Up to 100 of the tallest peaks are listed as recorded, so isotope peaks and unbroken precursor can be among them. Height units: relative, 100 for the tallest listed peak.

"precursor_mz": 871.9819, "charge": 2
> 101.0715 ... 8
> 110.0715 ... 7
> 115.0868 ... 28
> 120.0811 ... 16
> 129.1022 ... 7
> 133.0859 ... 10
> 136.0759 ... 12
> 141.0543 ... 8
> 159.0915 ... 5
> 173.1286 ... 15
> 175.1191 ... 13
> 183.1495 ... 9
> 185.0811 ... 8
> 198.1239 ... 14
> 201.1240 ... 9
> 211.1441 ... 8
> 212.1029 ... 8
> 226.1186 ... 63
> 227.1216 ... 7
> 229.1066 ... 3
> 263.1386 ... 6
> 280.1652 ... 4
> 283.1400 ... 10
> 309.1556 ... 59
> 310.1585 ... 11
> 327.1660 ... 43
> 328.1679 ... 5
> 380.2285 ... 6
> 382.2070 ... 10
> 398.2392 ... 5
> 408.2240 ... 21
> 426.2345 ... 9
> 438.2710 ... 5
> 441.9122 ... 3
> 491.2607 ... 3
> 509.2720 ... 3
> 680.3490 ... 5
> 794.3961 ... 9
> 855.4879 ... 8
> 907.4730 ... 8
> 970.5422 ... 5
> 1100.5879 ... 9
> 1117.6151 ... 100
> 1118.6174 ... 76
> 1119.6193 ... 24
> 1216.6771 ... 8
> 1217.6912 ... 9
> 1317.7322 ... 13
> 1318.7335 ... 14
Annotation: y2 +PF 263.1386 | y5 +FNR 680.3490 | y6 +N 794.3961 | y7 +L 907.4730 | y9 +PL 1117.6151 | y10 +V 1216.6771 | y11 +T 1317.7322 | b2 +SL 201.1240 | b4 +PQ 426.2345 | y9-NH3 1100.5879 | b3-H2O 280.1652 | b4-H2O 408.2240 | b5-H2O 509.2720 | a2 173.1286 | a4 398.2392 | PQT-H2O internal 309.1556 | PQT internal 327.1660 | PLLN internal 438.2710 | Imm-Q 101.0715 | Imm-F 120.0811 | PQT-H2O internal iso1 310.1585 | PQT internal iso1 328.1679 | y9 iso1 1118.6174 | y9 iso2 1119.6193 | y10 iso1 1217.6912 | y11 iso1 1318.7335
Proposed sequence: SLPQTVPLLNFNRPF - confident
Molecular formula: C82H127N21O21
Theoretical neutral mass: 1741.9515 Da
Error: -1.3 ppm
Backbone bonds with an ion: 8 of 14
Source protein: Serine (or cysteine) proteinase inhibitor, clade A, member 3C (Serpina3c, A0A0G2JSK1)
Organism: Rattus norvegicus
Peptide ends: one end was not made by the enzyme

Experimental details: Material from Rattus norvegicus was analysed. Conditions of this sample: method: nanoLC-MS/MS, data-dependent acquisition, label-free. Protein digestion was performed with trypsin.